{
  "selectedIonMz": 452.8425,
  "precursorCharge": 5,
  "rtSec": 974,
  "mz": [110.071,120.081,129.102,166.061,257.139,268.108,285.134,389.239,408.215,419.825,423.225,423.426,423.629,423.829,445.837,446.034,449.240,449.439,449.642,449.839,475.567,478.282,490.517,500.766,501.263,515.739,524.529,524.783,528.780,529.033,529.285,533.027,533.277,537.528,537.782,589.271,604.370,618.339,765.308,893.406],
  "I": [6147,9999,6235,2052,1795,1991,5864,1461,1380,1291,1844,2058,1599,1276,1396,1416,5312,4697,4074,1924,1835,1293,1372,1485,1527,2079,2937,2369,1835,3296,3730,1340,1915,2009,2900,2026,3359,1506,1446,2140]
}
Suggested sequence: FHKYSGREGDKHTLSKKEL - highly likely, 90%
Formula: C100H158N30O30
Precursor mass error: +0.0 ppm
Intensity explained: 50%
From protein: Protein S100-A6 (S100A6, P06703)
Location: 16-34
Annotation: 110.071 [immonium H], 120.081 [immonium F], 257.139 [a2], 285.134 [b2], 389.239 [y3], 423.426 [y18⁵⁺], 423.629 [y18⁵⁺+i], 423.829 [y18⁵⁺+2i], 449.240 [precursor-H2O⁵⁺], 449.439 [precursor-NH3⁵⁺], 449.642 [precursor-NH3⁵⁺+i], 449.839 [precursor-NH3⁵⁺+2i], 478.282 [y8²⁺], 589.271 [b10²⁺], 604.370 [y5]

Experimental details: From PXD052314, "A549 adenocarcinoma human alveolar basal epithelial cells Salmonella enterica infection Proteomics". Species in the dataset: Escherichia coli and Homo sapiens. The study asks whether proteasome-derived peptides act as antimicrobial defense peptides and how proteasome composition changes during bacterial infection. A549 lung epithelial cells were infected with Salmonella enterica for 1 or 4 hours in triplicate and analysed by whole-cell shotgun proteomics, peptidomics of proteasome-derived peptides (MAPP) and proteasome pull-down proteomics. Conditions of this sample: strain: A549; material: cells. Enzyme field: none; sample not digested. Instrument and fragmentation method: Orbitrap Exploris 480, HCD.